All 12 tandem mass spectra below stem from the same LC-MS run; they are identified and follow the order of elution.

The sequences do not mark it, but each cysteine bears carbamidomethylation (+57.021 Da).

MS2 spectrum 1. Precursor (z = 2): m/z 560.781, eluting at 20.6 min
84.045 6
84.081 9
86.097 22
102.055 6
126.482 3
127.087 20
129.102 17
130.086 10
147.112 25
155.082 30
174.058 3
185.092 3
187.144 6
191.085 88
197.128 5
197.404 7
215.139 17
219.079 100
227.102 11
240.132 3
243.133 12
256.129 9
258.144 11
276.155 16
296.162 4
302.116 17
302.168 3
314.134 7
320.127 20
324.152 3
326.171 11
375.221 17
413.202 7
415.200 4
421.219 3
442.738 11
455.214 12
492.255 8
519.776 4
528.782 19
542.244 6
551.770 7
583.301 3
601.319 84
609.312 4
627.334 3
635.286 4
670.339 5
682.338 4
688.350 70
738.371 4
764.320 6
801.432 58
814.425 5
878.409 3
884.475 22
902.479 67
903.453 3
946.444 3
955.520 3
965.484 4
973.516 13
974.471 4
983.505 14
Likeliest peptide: M[Oxidation]ATLSPEVEK 99%
Modifications: oxidation on M1 | Elemental formula: C47H81N11O18S | Intensity explained: 86% | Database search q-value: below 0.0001 | Protein match: Aminotransferase class I/classII large domain-containing protein (SMACR_04085, A0A8S8ZGY7) | Protein positions: 273-282 | Taxon: Sordaria macrospora
Annotation: 84.045: immonium E-H2O; 84.081: immonium K-NH3; 86.097: immonium L/I; 102.055: immonium E; 129.102: y1-H2O; 130.086: y1-NH3; 147.112: y1; 155.082: b2-CH4SO; 185.092: internal-SP; 187.144: internal-TL-CO; 191.085: a2; 197.128: internal-TL-H2O; 215.139: internal-TL; 219.079: b2; 227.102: internal-PE; 256.129: b3-CH4SO; 258.144: y2-H2O; 276.155: y2; 302.116: b3-H2O; 302.168: internal-TLS; 314.134: internal-SPE; 320.127: b3; 326.171: internal-PEV; 375.221: y3; 413.202: internal-SPEV; 415.200: b4-H2O; 442.738: y8-H2O^2+; 455.214: internal-PEVE; 528.782: precursor-CH4SO^2+; 551.770: precursor-H2O^2+; 583.301: y5-H2O; 601.319: y5; 670.339: y6-H2O; 682.338: b7-CH4SO; 688.350: y6; 801.432: y7; 884.475: y8-H2O; 902.479: y8; 973.516: y9

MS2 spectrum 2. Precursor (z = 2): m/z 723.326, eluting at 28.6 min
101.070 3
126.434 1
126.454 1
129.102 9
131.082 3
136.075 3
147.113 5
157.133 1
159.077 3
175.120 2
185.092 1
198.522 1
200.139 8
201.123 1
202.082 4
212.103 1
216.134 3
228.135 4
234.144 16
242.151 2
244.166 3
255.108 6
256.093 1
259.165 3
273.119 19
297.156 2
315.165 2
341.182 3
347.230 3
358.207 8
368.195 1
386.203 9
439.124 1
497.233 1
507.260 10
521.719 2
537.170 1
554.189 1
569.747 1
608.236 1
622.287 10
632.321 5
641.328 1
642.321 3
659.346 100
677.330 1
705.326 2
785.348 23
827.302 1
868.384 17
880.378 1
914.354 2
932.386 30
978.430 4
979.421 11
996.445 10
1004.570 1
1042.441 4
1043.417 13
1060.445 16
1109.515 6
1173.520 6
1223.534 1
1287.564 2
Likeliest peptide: ASNLQM[Oxidation]YDCISK 99%
Modifications: oxidation on M6 | Elemental formula: C59H96N16O22S2 | Intensity explained: 61% | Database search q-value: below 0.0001 | Protein match: Mannose-1-phosphate guanyltransferase (SMACR_08304, A0A8S8ZQ17) | Protein positions: 295-306 | Taxon: Sordaria macrospora
Annotation: 101.070: immonium Q; 129.102: y1-H2O; 131.082: a2; 136.075: immonium Y; 147.113: y1; 159.077: b2; 200.139: internal-NL-CO; 201.123: internal-IS; 202.082: internal-SN; 216.134: y2-H2O; 228.135: internal-NL; 234.144: y2; 242.151: internal-LQ; 255.108: b3-H2O; 256.093: b3-NH3; 273.119: b3; 297.156: internal-SNL-H2O; 315.165: internal-SNL; 347.230: y3; 358.207: a4; 368.195: b4-H2O; 386.203: b4; 497.233: b5-NH3; 507.260: y4; 521.719: y8-H2O^2+; 554.189: internal-QM[Oxidation]YD; 622.287: y5; 785.348: y6; 868.384: y7-CH4SO; 932.386: y7; 996.445: y8-CH4SO; 1042.441: y8-H2O; 1043.417: y8-NH3; 1060.445: y8; 1173.520: y9; 1287.564: y10

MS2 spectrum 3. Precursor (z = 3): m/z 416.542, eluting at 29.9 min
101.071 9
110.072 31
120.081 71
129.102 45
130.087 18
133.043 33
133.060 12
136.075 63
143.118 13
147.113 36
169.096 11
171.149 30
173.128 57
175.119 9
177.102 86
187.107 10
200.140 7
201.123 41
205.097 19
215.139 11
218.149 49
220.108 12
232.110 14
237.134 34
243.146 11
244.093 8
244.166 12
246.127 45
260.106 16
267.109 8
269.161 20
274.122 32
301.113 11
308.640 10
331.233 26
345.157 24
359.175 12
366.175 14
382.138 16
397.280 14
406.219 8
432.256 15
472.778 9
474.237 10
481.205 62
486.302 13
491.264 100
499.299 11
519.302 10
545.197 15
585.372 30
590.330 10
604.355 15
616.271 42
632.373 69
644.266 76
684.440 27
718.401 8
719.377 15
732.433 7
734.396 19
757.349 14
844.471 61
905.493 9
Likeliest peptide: VHEDYLCLAK 99%
Modifications: only the fixed ones | Elemental formula: C55H86N14O17S | Intensity explained: 46% | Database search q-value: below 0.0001 | Protein match: NACHT domain-containing protein (SMACR_10006, A0A8S8ZEN8) | Protein positions: 237-246 | Taxon: Sordaria macrospora
Annotation: 110.072: immonium H; 129.102: y1-H2O; 130.087: y1-NH3; 133.043: immonium C(cam); 136.075: immonium Y; 147.113: y1; 200.140: y2-H2O; 201.123: y2-NH3; 218.149: y2; 237.134: b2; 331.233: y3; 345.157: internal-CLA; 366.175: b3; 382.138: internal-HED; 474.237: y4-NH3; 481.205: b4; 491.264: y4; 545.197: internal-HEDY; 616.271: a5; 644.266: b5; 757.349: b6
Likely interfering peptide: GFVVCVVNKPK, 3+, precursor 416.24. Ions: 205.097: b2; 244.166: y2; 486.302: y4; 585.372: y5; 684.440: y6; 844.471: y7

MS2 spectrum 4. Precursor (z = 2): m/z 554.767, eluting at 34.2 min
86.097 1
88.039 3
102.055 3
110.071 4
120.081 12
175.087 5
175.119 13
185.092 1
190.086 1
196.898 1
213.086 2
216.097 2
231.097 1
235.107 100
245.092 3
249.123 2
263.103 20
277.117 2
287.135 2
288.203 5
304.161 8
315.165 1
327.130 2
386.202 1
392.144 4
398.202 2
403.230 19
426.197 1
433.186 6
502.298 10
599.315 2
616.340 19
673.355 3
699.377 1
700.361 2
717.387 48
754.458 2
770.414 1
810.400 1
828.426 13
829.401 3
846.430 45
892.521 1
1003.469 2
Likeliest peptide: FDEALGTAER 90%
Modifications: none | Elemental formula: C47H73N13O18 | Intensity explained: 74% | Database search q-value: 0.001 | Protein match: Xylulose kinase (SMACR_02164, A0A8S8ZWA5) | Protein positions: 150-159 | Taxon: Sordaria macrospora
Annotation: 86.097: immonium L/I; 88.039: immonium D; 102.055: immonium E; 120.081: immonium F; 175.119: y1; 235.107: a2; 245.092: b2-H2O; 263.103: b2; 287.135: y2-NH3; 304.161: y2; 315.165: y6-NH3^2+; 392.144: b3; 699.377: y7-H2O; 700.361: y7-NH3; 717.387: y7; 828.426: y8-H2O; 829.401: y8-NH3; 846.430: y8

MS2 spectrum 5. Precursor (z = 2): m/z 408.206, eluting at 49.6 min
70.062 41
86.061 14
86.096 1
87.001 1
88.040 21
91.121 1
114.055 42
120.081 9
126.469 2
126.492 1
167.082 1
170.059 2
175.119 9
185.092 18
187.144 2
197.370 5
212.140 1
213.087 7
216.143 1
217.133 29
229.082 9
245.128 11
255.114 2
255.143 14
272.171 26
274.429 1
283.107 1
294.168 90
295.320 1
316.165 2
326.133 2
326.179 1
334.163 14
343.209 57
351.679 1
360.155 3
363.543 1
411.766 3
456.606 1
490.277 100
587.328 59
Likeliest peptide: [Acetyl]-ADPFAPR 99%
Modifications: acetylation on the N-terminus | Elemental formula: C37H54N10O11 | Intensity explained: 86% | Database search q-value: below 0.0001 | Protein match: MEK2 (mek2, A0A8S8ZHY0) | Protein positions: 2-8 | Taxon: Sordaria macrospora
Annotation: 86.061: a1; 88.040: immonium D; 114.055: b1; 120.081: immonium F; 175.119: y1; 185.092: internal-DP-CO; 213.087: internal-DP; 217.133: internal-PF-CO; 229.082: b2; 245.128: internal-PF; 255.143: y2-NH3; 272.171: y2; 294.168: y5^2+; 316.165: internal-PFA; 326.133: b3; 326.179: y3-NH3; 343.209: y3; 351.679: y6^2+; 360.155: internal-DPF; 490.277: y4; 587.328: y5

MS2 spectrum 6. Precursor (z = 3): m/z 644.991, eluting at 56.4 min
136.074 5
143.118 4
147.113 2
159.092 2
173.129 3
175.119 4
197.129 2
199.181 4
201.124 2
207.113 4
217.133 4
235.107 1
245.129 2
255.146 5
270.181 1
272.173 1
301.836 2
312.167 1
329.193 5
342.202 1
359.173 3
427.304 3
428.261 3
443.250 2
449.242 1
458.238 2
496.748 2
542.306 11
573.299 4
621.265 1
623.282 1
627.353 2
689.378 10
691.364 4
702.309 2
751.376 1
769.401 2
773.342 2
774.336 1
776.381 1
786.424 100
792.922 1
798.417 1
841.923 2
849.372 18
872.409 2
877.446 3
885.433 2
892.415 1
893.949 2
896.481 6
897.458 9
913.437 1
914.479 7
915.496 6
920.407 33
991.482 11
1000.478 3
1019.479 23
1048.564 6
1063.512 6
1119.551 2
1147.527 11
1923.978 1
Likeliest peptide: FSDDRLDAVQPFNVGPR 99%
Modifications: none | Elemental formula: C85H129N25O27 | Intensity explained: 73% | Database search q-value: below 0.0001 | Protein match: Cytochrome P450 monooxygenase (SMACR_03616, A0A8S9A5Z3) | Protein positions: 458-474 | Taxon: Sordaria macrospora
Annotation: 175.119: y1; 207.113: a2; 217.133: internal-PF-CO; 235.107: b2; 245.129: internal-PF; 255.146: y2-NH3; 272.173: y2; 312.167: y3-NH3; 329.193: y3; 359.173: internal-PFN; 428.261: y4; 458.238: internal-PFNV; 542.306: y5; 621.265: b5; 689.378: y6; 769.401: y7-NH3; 786.424: y7; 849.372: b7; 892.415: a8; 897.458: y8-NH3; 914.479: y8; 920.407: b8; 991.482: a9; 1019.479: b9; 1147.527: b10

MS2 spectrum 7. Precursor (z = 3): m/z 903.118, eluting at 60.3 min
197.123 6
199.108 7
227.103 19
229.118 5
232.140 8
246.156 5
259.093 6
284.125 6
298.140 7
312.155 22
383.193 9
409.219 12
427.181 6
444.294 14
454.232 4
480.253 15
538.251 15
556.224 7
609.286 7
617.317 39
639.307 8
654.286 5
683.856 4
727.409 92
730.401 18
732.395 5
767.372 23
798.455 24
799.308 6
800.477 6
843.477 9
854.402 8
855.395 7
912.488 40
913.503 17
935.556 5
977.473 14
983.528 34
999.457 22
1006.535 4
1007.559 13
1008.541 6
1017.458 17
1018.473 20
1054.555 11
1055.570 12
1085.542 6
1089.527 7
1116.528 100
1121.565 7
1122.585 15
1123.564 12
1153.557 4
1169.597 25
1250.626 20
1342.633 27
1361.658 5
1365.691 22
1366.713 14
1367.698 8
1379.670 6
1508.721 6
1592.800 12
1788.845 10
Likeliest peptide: AAAESSHLSYVPEPVDAANAPADLVGR 99%
Modifications: none | Elemental formula: C117H183N33O41 | Intensity explained: 61% | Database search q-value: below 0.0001 | Protein match: Uncharacterized protein (SMACR_00696, A0A8S9A0R1) | Protein positions: 119-145 | Taxon: Sordaria macrospora
Annotation: 199.108: internal-PE-CO; 227.103: internal-PE; 229.118: internal-DL; 232.140: y2; 284.125: internal-PAD; 312.155: internal-PVD; 383.193: internal-PVDA; 444.294: y4; 454.232: internal-PVDAA; 538.251: internal-PEPVD; 609.286: internal-PEPVDA; 654.286: b7; 727.409: y7; 767.372: b8; 798.455: y8; 854.402: b9; 912.488: y9; 983.528: y10; 999.457: b10-H2O; 1017.458: b10; 1054.555: y11; 1116.528: b11; 1169.597: y12; 1250.626: y13-H2O; 1342.633: b13; 1365.691: y14

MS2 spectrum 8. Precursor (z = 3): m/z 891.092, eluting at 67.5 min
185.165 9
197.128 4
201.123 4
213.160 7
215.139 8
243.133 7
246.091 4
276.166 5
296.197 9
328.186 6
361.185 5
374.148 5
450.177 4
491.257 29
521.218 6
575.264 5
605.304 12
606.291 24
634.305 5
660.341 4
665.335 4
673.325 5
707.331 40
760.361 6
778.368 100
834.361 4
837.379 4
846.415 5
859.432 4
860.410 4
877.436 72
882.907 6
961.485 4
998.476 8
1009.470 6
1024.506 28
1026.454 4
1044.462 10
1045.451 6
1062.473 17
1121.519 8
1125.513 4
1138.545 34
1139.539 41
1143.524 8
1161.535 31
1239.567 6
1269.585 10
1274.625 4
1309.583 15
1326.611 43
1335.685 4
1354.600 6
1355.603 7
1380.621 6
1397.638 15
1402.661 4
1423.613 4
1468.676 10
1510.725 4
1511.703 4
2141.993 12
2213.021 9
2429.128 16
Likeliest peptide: VLDSNGSGSTSGVIAGMNFVATDSQTR 99%
Modifications: none | Elemental formula: C109H179N33O43S | Intensity explained: 75% | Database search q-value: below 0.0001 | Protein match: Cuticle-degrading protease (SMACR_06932, A0A8S8ZX94) | Protein positions: 206-232 | Taxon: Sordaria macrospora
Annotation: 185.165: a2; 213.160: b2; 246.091: internal-MN; 276.166: y2; 328.186: b3; 361.185: internal-NFV; 374.148: internal-AGMN; 450.177: internal-GMNF; 491.257: y4; 606.291: y5; 707.331: y6; 760.361: y7-H2O; 778.368: y7; 859.432: y8-H2O; 860.410: y8-NH3; 877.436: y8; 1024.506: y9; 1044.462: b12-H2O; 1045.451: b12-NH3; 1062.473: b12; 1121.519: y10-NH3; 1138.545: y10; 1139.539: y10 M+1; 1143.524: b13-H2O; 1161.535: b13; 1269.585: y11; 1274.625: b14; 1309.583: y12-NH3; 1326.611: y12; 1380.621: y13-NH3; 1397.638: y13; 1510.725: y14

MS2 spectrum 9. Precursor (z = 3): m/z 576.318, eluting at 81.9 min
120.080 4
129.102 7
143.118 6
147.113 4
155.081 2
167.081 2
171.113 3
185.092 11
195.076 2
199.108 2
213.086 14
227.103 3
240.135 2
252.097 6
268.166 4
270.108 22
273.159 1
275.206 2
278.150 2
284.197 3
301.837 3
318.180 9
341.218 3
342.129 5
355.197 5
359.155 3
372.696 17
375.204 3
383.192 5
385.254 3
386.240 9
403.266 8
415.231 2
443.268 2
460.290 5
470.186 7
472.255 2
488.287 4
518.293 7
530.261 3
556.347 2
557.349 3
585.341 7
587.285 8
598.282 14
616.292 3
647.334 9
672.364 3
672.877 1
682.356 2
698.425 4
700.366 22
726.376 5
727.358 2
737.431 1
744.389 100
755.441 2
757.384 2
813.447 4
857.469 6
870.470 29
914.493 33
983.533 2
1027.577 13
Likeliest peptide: DPGLFGLLGLPEDQKK 98%
Modifications: none | Elemental formula: C79H127N19O24 | Intensity explained: 90% | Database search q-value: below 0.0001 | Protein match: Amidohydrolase-related domain-containing protein (SMACR_03837, A0A8S9A6Q4) | Protein positions: 285-300 | Taxon: Sordaria macrospora
Annotation: 120.080: immonium F; 129.102: y1-H2O; 143.118: internal-GL-CO; 147.113: y1; 155.081: internal-PG; 171.113: internal-GL; 185.092: a2; 195.076: b2-H2O; 199.108: internal-PE-CO; 213.086: b2; 227.103: internal-PE; 252.097: b3-H2O; 268.166: internal-PGL; 270.108: b3; 275.206: y2; 284.197: internal-GLL; 318.180: internal-GLF; 341.218: internal-GLLG; 342.129: internal-PED; 355.197: a4; 372.696: y6^2+; 375.204: internal-GLFG; 383.192: b4; 385.254: y3-H2O; 386.240: y3-NH3; 403.266: y3; 415.231: internal-PGLF; 470.186: internal-PEDQ; 472.255: internal-PGLFG; 518.293: y4; 530.261: b5; 585.341: internal-PGLFGL; 587.285: b6; 598.282: internal-PEDQK; 647.334: y5; 672.877: y12^2+; 682.356: b7-H2O; 700.366: b7; 726.376: y6-H2O; 727.358: y6-NH3; 744.389: y6; 813.447: b8; 857.469: y7; 870.470: b9; 914.493: y8; 1027.577: y9

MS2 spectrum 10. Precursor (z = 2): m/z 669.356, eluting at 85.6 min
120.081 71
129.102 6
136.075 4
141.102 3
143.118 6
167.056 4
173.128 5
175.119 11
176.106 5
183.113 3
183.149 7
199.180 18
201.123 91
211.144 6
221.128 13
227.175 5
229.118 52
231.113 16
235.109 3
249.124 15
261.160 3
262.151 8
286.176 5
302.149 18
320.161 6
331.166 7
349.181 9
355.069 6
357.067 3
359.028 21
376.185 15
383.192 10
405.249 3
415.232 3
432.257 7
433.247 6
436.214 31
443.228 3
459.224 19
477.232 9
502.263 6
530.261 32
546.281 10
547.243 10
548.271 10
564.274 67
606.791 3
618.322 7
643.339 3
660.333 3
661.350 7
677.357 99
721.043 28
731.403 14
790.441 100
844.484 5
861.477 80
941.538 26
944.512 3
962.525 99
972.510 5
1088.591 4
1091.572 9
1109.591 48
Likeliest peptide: DIFTALIQSSSR 99%
Modifications: none | Elemental formula: C58H96N16O20 | Intensity explained: 82% | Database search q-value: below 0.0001 | Protein match: ubiquitinyl hydrolase 1 (SMACR_04644, A0A8S8ZGX6) | Protein positions: 186-197 | Taxon: Sordaria macrospora
Annotation: 120.081: immonium F; 175.119: y1; 199.180: internal-LI-CO; 201.123: a2; 221.128: internal-FT-CO; 227.175: internal-LI; 229.118: b2; 231.113: internal-FT-H2O; 249.124: internal-FT; 261.160: internal-IF; 262.151: y2; 286.176: internal-TAL; 302.149: internal-FTA-H2O; 320.161: internal-FTA; 349.181: y3; 376.185: b3; 436.214: y4; 459.224: b4-H2O; 477.232: b4; 530.261: b5-H2O; 547.243: y5-NH3; 548.271: b5; 564.274: y5; 643.339: b6-H2O; 660.333: y6-NH3; 661.350: b6; 677.357: y6; 790.441: y7; 861.477: y8; 944.512: y9-H2O; 962.525: y9; 972.510: b9-NH3; 1091.572: y10-H2O; 1109.591: y10

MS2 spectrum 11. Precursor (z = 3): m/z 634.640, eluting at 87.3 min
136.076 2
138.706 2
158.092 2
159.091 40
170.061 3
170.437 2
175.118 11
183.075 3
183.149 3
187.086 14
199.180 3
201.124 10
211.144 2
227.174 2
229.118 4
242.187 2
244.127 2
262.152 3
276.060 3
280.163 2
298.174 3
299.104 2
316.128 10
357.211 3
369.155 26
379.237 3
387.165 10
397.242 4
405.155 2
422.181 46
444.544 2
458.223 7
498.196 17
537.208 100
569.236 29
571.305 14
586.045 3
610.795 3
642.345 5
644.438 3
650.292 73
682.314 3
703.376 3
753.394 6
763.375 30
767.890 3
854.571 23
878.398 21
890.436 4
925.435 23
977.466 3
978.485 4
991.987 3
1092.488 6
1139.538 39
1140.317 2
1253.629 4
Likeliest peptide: [Gln->pyro-Glu]-QAWEALKDVDLLDCSR 99%
Modifications: cyclisation to pyroglutamate on the N-terminus | Elemental formula: C82H128N22O28S | Intensity explained: 81% | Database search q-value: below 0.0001 | Protein match: Dynein heavy chain, cytoplasmic (SMACR_00761, A0A8S9A2I0) | Protein positions: 550-565 | Taxon: Sordaria macrospora
Annotation: 158.092: y1-NH3; 159.091: immonium W; 175.118: y1; 183.075: b2; 199.180: internal-LL-CO; 201.124: internal-DL-CO; 227.174: internal-LL; 229.118: internal-DL; 242.187: internal-LK; 244.127: internal-KD; 262.152: y2; 316.128: internal-WE; 357.211: internal-LKD; 369.155: b3; 387.165: internal-AWE; 405.155: y3-NH3; 422.181: y3; 458.223: internal-KDVD; 498.196: b4; 537.208: y4; 569.236: b5; 610.795: y10^2+; 650.292: y5; 682.314: b6; 763.375: y6; 878.398: y7; 925.435: b8; 977.466: y8; 1092.488: y9; 1139.538: b10

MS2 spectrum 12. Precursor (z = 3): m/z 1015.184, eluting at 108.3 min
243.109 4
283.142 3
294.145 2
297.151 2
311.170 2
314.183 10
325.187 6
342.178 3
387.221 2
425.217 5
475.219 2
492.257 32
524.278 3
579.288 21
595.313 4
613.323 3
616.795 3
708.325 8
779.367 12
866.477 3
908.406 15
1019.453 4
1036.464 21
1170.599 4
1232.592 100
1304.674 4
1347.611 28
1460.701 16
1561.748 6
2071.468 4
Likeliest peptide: GGAGVSIAASLANTIAQTLDPVQEAESPGYR 90%
Modifications: none | Elemental formula: C130H211N37O47 | Intensity explained: 92% | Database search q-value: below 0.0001 | Protein match: Nucleoporin (SMACR_06686, A0A8S8ZEC8) | Protein positions: 975-1005 | Taxon: Sordaria macrospora
Annotation: 243.109: b4; 314.183: a5; 325.187: internal-PVQ; 342.178: b5; 492.257: y4; 524.278: b7-H2O; 579.288: y5; 595.313: b8-H2O; 613.323: b8; 616.795: y11^2+; 708.325: y6; 779.367: y7; 866.477: b11-H2O; 908.406: y8; 1019.453: y9-NH3; 1036.464: y9; 1170.599: b14; 1232.592: y11; 1347.611: y12; 1460.701: y13; 1561.748: y14

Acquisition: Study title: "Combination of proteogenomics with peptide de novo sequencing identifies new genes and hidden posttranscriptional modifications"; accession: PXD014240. Species of origin: Sordaria macrospora. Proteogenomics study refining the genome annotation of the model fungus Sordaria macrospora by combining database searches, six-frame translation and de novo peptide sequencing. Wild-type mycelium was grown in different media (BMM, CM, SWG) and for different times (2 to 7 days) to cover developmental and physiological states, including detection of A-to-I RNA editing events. Recorded for this sample: strain: R19027 (wild type); genotype: wild type; genome: PRJNA391581; material: mycelium; time: 7 days; medium: BMM liquid medium; method: trypsin digestion, pH 8. Proteins were proteolysed with trypsin.